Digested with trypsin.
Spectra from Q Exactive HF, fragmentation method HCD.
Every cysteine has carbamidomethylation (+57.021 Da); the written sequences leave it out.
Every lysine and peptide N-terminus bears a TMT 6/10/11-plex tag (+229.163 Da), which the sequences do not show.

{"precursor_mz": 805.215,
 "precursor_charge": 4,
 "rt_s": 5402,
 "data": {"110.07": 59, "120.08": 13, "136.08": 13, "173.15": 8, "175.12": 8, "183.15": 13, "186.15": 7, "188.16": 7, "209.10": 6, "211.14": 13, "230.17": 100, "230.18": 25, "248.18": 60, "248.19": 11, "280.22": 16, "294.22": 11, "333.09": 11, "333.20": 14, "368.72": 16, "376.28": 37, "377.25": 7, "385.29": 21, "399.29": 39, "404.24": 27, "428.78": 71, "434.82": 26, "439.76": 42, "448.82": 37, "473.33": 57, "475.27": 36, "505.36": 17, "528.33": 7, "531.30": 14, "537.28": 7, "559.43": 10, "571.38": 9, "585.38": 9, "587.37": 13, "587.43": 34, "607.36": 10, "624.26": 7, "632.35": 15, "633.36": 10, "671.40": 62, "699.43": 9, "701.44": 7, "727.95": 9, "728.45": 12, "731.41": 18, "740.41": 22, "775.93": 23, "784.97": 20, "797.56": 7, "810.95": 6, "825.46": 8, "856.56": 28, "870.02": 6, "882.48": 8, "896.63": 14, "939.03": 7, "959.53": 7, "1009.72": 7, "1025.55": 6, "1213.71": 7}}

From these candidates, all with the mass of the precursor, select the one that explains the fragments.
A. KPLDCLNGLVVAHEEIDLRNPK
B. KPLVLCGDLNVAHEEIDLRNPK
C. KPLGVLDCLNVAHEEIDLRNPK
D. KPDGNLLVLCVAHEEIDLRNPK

KPLVLCGDLNVAHEEIDLRNPK, candidate B. b and y ions matched to peaks: 16 for A, 25 for B, 20 for C and 14 for D.

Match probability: 0.99
Peak assignments: y1 (376.28), y2 (473.33), y3 (587.37), y5 (856.56), y5++ (428.78), y8 (1213.71), y8++ (607.36), y10++ (740.41), y11++ (775.93), y12++ (825.46), y13++ (882.48), y14++ (939.03), b1 (587.43), b1++ (294.22), b3 (797.56), b3++ (399.29), b4 (896.63), b4++ (448.82), b5 (1009.72), b5++ (505.36), b6++ (585.38), b8++ (671.40), b9++ (727.95), b10++ (784.97), b12++ (870.02), a1 (559.43), internal-PL-CO (183.15), internal-AH (209.10), internal-PL (211.14), internal-CGD (333.09), Imm-H (110.07), tag ion (230.17), b9++ iso1 (728.45)